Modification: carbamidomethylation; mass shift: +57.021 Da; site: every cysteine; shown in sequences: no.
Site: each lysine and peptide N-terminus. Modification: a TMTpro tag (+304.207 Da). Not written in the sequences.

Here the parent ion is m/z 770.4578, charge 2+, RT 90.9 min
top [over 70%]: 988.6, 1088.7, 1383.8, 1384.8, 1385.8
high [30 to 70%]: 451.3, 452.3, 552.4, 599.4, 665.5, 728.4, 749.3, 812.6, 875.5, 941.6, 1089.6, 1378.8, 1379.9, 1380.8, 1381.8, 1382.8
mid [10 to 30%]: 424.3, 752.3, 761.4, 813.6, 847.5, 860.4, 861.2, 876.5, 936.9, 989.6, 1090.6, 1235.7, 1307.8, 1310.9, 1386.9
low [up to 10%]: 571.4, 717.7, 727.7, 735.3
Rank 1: FFEFLTK
P(correct): 99%
Also possible: nothing close
Calculated mass: 1538.8994 Da
Error: +1.1 ppm
Explained intensity: 50%
Cleavages seen: 6 of 6
Specificity: one end was not made by the enzyme
Peak identities: 1088.7 is y6+, 988.6 is b5+, 812.6 is y4+, 452.3 is b1+, 552.4 is y2+, 728.4 is b3+, 875.5 is b4+, 665.5 is y3+, 451.3 is y1+, 941.6 is y5+, 599.4 is b2+, 761.4 is parent-H2O++, 989.6 is b5+ iso1, 813.6 is y4+ iso1, 424.3 is a1+, 876.5 is b4+ iso1, 847.5 is a4+, 571.4 is a2+

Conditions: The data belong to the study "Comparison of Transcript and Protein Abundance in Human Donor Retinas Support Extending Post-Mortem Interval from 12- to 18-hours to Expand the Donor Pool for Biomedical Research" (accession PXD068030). Source species: Homo sapiens. Conditions of this sample: material: retina (macular punch inferior to fovea); mixed in multiplex: post-mortem interval 12 h and 18 h, 7 donors; fraction: high pH fraction 40% acetonitrile. The protease used was trypsin. Fragmentation was carried out by CID, with Orbitrap Eclipse as the instrument. Expect fragment mass errors of up to 0.5 m/z.